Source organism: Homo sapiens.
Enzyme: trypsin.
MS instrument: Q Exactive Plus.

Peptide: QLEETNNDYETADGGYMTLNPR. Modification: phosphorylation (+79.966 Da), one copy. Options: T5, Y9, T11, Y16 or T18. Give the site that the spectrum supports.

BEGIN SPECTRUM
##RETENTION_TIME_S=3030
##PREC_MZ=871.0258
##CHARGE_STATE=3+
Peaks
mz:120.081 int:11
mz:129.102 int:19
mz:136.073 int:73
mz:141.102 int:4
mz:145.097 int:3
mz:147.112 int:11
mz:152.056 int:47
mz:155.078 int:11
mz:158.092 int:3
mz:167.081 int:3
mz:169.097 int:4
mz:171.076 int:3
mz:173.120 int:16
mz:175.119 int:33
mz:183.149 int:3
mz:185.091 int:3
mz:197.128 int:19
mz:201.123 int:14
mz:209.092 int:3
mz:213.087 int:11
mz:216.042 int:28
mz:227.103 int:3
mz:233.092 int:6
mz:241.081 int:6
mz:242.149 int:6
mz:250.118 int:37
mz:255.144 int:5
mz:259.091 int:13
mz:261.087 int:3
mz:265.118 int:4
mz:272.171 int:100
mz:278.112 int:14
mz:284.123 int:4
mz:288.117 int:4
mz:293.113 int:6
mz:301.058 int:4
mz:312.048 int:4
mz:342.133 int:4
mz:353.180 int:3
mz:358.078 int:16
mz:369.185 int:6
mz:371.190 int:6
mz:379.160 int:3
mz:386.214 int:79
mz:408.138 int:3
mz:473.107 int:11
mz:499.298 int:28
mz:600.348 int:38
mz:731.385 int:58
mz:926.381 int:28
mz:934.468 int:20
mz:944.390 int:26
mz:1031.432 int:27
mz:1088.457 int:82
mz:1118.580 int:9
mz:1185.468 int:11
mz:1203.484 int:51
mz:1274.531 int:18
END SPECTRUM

The site is Y16, and the peptide is written QLEETNNDYETADGGY(ph)MTLNPR. The signal assigned to y5 at 600.348 and y6 at 731.385 is compatible with Y16 and not with T18. Agreement with y8 at 1031.432, y9 at 1088.457 and y10 at 1203.484 is found for Y16 but not for T11. Y16 fits y8 at 1031.432, y9 at 1088.457 and y10 at 1203.484; the alternative, Y9, fails to.

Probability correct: 99%
Assigned peaks: y2 (272.171), y9 (1088.457), y3 (386.214), y6 (731.385), y10 (1203.484), y5 (600.348), y1 (175.119), b8-H2O (926.381), y4 (499.298), imm Y(ph) (216.042), y8 (1031.432), b8 (944.390), y11 (1274.531), int. GGY(ph) (358.078), int. EE (259.091), y20++ (1185.468), int. DGGY(ph) (473.107), y3-NH3 (369.185), int. YE (293.113), int. EE-H2O (241.081), b3 (371.190), b2 (242.149), y2-NH3 (255.144), int. GY(ph) (301.058), int. TAD (288.117), int. YE-CO (265.118), int. DYE (408.138), b3-H2O (353.180), y1-NH3 (158.092)